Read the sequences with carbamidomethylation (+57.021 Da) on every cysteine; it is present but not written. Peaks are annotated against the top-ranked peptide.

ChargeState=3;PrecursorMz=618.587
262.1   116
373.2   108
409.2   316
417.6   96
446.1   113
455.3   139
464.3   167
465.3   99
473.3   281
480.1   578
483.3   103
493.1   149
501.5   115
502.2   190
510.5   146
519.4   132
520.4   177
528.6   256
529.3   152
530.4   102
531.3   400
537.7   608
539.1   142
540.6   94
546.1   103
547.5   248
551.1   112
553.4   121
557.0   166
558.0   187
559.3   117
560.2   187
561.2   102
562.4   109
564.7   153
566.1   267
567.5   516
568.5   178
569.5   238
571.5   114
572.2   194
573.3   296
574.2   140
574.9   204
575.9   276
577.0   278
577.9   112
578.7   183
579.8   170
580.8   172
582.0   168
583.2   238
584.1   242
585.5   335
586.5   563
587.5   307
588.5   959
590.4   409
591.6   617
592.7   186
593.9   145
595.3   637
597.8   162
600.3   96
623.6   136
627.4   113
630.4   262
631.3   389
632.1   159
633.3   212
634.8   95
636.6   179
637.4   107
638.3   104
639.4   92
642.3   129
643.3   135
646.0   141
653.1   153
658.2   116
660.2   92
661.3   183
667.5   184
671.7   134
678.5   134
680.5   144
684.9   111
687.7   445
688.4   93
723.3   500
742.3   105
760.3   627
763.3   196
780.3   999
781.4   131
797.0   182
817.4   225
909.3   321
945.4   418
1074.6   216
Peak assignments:
* 262.1 = y2
* 409.2 = y3
* 480.1 = y4
* 595.3 = y5
* 723.3 = y6
* 780.3 = y7
* 909.3 = y8
* 455.3 = y8++
* 519.4 = y9++
* 373.2 = b3
* 502.2 = b4
* 631.3 = b5
* 760.3 = b6
* 817.4 = b7
* 945.4 = b8
* 473.3 = b8++
* 537.7 = b9++
* 630.4 = b11++
* 687.7 = b12++
* 763.3 = y7-NH3
* 742.3 = b6-H2O
* 797.0 = b14++ or y14-H2O++
* 781.4 = y7 iso1
Ranking:
1. SREEEEGQEGQDAM[Oxidation]SR (prob. 0.99)
Formula: C69H112N24O34S
Calculated monoisotopic mass: 1852.7493 Da
Intensity explained: 35%
From protein: Protein unc-13 homolog A (Unc13a, Q4KUS2)
Protein positions: 440-455
Neutral mass: 1852.739 Da

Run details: Species listed for the study: Mus musculus and Rattus norvegicus. Sample details: material: brain membrane fraction; treatment: affinity purification with anti-NRX1A; method: Orbitrap Elite, CID top10. Cleaved with trypsin. Acquired with CID fragmentation. Fragments were measured at unit resolution, so match them within 0.5 m/z.